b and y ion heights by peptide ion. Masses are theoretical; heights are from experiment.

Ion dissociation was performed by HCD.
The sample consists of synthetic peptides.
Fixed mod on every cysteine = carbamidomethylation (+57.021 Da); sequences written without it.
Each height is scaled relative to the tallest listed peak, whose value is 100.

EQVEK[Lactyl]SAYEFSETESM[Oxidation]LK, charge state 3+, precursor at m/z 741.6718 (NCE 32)
147.113=64 (y1)
258.108=21 (b2)
260.197=12 (y2)
312.157=17 (y5^2+)
357.177=14 (b3)
387.187=19 (b6^2+)
407.232=3 (y3)
494.264=27 (y4)
623.307=31 (y5)
642.293=5 (b10^2+)
685.809=5 (b11^2+)
686.336=12 (b5)
690.305=5 (y11^2+)
724.355=100 (y6)
773.368=1 (b6)
800.854=2 (b13^2+)
844.405=16 (b7)
853.397=24 (y7)
869.398=3 (y14^2+)
940.429=35 (y8)
1007.468=8 (b8)
1087.498=22 (y9)
1136.511=3 (b9)
1216.540=5 (y10)

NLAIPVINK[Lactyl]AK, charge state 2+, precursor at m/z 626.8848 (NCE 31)
147.113=12 (y1)
218.150=2 (y2)
228.134=93 (b2)
299.171=97 (b3)
372.734=1 (y6^2+)
412.255=9 (b4)
418.266=5 (y3)
421.261=15 (y7^2+)
477.803=1 (y8^2+)
513.321=8 (y9^2+)
518.313=1 (b9^2+)
532.309=10 (y4)
645.393=12 (y5)
744.461=3 (y6)
841.514=100 (y7)
954.598=13 (y8)
1025.635=17 (y9)
1035.620=1 (b9)

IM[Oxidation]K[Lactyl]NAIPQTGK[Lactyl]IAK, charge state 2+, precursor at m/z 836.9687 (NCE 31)
147.113=10 (y1)
218.150=6 (y2)
261.127=15 (b2)
409.243=1 (y7^2+)
457.769=2 (y8^2+)
461.243=22 (b3)
531.350=8 (y4)
575.286=7 (b4)
588.372=5 (y5)
646.323=23 (b5)
689.419=6 (y6)
759.407=3 (b6)
817.478=1 (y7)
914.531=100 (y8)
984.518=1 (b8)
1027.615=11 (y9)
1085.566=1 (b9)
1098.652=6 (y10)
1142.587=1 (b10)
1212.695=7 (y11)
1412.811=7 (y12)

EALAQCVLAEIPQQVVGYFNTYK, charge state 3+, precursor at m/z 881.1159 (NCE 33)
147.113=8 (y1)
201.087=26 (b2)
263.137=1 (y4^2+)
310.176=17 (y2)
314.171=25 (b3)
385.208=8 (b4)
411.224=17 (y3)
418.203=1 (y6^2+)
496.248=3 (y8^2+)
513.267=9 (b5)
525.267=22 (y4)
672.335=31 (y5)
673.297=9 (b6)
722.367=29 (y12^2+)
772.366=32 (b7)
778.909=3 (y13^2+)
835.398=18 (y6)
885.450=25 (b8)
892.420=97 (y7)
956.487=21 (b9)
991.488=100 (y8)
1085.530=30 (b10)
1090.557=45 (y9)
1198.614=8 (b11)
1218.615=37 (y10)
1346.674=7 (y11)
1443.727=51 (y12)
1556.811=1 (y13)
1685.853=1 (y14)
1756.891=1 (y15)

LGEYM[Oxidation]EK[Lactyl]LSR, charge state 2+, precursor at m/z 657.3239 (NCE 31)
171.113=61 (b2)
175.119=100 (y1)
262.151=90 (y2)
300.155=36 (b3)
375.235=51 (y3)
426.218=6 (y6^2+)
463.219=5 (b4)
507.750=34 (y7^2+)
575.351=23 (y4)
600.782=6 (y9^2+)
610.254=19 (b5)
704.394=63 (y5)
851.429=33 (y6)
1014.492=37 (y7)
1143.535=2 (y8)
1200.557=22 (y9)

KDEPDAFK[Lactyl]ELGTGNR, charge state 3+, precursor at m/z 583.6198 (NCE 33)
175.119=19 (y1)
244.129=3 (b2)
289.162=2 (y2)
309.172=1 (y6^2+)
346.183=14 (y3)
373.172=7 (b3)
447.231=17 (y4)
470.225=2 (b4)
473.751=3 (y8^2+)
502.240=5 (b8^2+)
504.252=100 (y5)
566.761=3 (b9^2+)
585.251=7 (b5)
617.337=46 (y6)
623.304=1 (b10^2+)
656.289=17 (b6)
702.338=1 (b12^2+)
746.379=48 (y7)
803.357=24 (b7)
946.495=10 (y8)
1003.473=13 (b8)
1132.516=22 (b9)

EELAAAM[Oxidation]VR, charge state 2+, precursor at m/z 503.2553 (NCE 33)
175.119=13 (y1)
259.092=60 (b2)
274.187=9 (y2)
317.671=2 (y6^2+)
372.177=9 (b3)
421.223=13 (y3)
492.260=59 (y4)
563.297=100 (y5)
634.334=91 (y6)
747.418=38 (y7)

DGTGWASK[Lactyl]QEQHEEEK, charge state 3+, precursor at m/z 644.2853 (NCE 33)
147.113=26 (y1)
173.056=15 (b2)
274.103=14 (b3)
276.155=19 (y2)
331.125=7 (b4)
405.198=9 (y3)
517.204=5 (b5)
528.733=3 (y8^2+)
534.241=22 (y4)
628.791=25 (y9^2+)
671.299=28 (y5)
672.307=76 (y10^2+)
699.308=16 (b12^2+)
707.826=100 (y11^2+)
799.358=15 (y6)
800.866=29 (y12^2+)
829.376=38 (y13^2+)
879.900=5 (y14^2+)
928.401=31 (y7)
1056.459=31 (y8)
1256.575=8 (y9)
1343.607=21 (y10)
1414.645=13 (y11)